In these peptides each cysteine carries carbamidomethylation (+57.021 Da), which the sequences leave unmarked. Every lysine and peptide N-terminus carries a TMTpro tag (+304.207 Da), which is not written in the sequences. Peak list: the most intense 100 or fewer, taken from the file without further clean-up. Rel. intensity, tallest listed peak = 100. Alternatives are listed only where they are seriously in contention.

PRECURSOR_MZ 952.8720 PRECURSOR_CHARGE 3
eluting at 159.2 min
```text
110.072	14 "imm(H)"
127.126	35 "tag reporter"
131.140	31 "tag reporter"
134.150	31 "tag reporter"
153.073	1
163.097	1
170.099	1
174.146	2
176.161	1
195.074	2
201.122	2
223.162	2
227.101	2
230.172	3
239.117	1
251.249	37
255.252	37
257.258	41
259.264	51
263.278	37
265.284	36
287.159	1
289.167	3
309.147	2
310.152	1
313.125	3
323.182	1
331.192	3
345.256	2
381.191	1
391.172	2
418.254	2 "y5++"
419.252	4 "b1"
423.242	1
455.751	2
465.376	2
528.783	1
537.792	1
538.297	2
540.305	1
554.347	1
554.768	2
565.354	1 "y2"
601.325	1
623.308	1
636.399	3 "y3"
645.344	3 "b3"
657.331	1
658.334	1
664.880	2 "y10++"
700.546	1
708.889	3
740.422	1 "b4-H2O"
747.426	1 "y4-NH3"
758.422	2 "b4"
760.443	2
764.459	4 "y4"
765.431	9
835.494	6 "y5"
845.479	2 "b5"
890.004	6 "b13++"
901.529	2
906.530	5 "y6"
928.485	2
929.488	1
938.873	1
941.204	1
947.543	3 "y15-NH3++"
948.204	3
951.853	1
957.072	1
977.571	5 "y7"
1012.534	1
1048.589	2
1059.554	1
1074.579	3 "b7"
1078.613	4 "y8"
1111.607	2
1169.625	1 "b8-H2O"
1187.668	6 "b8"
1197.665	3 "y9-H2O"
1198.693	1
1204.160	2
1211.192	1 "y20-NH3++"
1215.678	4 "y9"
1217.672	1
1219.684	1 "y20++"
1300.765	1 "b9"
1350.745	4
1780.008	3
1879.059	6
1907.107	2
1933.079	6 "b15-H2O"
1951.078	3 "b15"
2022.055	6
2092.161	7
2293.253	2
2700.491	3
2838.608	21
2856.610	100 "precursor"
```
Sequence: NPELSTQLIDIIHTAAAQANK [confident]
Modifications: only the fixed ones
Chemical formula: C113[13C]14H212N30[15N]4O39
Calculated mass: 2855.6002 Da
Cleavages seen: 16 of 20
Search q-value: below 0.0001
Observed mass: 2855.594 Da
Residues the ladder does not order: P2-E3, T6-Q7, D10-I11, N20-K21

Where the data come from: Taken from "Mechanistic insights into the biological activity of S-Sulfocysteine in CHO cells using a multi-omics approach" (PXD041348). The sample was sourced from Cricetulus griseus. Enzymatic digestion was performed using trypsin. The instrument used was timsTOF Pro.